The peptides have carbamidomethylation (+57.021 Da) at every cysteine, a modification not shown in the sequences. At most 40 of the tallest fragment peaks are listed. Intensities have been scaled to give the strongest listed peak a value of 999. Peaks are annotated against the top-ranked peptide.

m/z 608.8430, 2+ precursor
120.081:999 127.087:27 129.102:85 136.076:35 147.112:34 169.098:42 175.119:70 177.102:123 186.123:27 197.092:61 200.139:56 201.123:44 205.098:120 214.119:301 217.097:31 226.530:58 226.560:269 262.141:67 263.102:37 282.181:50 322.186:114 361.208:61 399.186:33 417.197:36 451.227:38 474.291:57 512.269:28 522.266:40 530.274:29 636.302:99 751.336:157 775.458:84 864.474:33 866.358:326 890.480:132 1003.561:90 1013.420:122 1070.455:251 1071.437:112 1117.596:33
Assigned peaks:
y1-H2O 129.102
y1 147.112
a2 186.123
b2-NH3 197.092
b2 214.119
y2 262.141
y3 361.208
internal IDTS 417.197
y4 474.291
y7 775.458
y8 890.480
y9 1003.561
y10 1117.596
Rank 1: VNIDTSILVDK
Conf.: confident
Chemical formula: C53H93N13O19 | Mass error: +0.3 ppm | Share of listed intensity explained: 24% | Bonds covered: 8 of 10 | Observed mass: 1215.671 Da | Residues the ladder does not order: T5-I7
Looks chimeric with: FGFDDNAEFR [z=2] - y1 175.119, b2 205.098, y2 322.186, y3 451.227, y4 522.266, y6 751.336, y7 866.358, y9 1070.455

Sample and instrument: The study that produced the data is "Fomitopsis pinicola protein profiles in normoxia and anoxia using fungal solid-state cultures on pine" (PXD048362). The sample material stems from Fomitopsis pinicola. Digestion: trypsin. Spectra were acquired on Orbitrap Exploris 480.